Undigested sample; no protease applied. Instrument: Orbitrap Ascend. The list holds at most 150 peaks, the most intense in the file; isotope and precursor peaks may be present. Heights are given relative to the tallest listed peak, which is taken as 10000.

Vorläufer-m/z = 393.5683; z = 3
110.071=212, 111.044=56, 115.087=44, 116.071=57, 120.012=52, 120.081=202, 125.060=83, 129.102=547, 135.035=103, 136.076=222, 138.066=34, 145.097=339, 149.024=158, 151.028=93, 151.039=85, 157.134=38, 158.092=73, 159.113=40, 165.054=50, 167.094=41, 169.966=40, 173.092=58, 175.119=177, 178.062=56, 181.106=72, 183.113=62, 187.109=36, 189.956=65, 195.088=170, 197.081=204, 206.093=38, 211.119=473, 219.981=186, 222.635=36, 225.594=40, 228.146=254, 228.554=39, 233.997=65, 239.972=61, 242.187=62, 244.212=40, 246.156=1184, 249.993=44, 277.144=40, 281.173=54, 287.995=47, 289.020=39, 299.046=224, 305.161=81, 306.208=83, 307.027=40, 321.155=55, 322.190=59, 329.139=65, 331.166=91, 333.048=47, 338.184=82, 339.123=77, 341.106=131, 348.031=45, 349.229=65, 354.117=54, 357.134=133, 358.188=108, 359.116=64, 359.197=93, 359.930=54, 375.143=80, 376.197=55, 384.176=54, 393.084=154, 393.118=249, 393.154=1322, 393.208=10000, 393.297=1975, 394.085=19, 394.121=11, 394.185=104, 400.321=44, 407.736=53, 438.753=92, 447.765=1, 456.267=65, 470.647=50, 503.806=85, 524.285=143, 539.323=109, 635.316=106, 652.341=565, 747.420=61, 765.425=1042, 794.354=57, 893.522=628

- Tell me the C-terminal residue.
  R = arginine.

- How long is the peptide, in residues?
  Number of residues: 10.

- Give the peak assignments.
  175.119 y1, 338.184 y2, 524.285 y4, 652.341 y5, 765.425 y6, 893.522 y7, 503.806 y8^2, 539.323 y9^2, 173.092 b2, 158.092 y1-17, 321.155 y2-17, 635.316 y5-17, 747.420 y6-18, 438.753 y7-17^2, 145.097 a2, 136.076 imm. Y

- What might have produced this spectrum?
  - TAIKIQSVYR 99%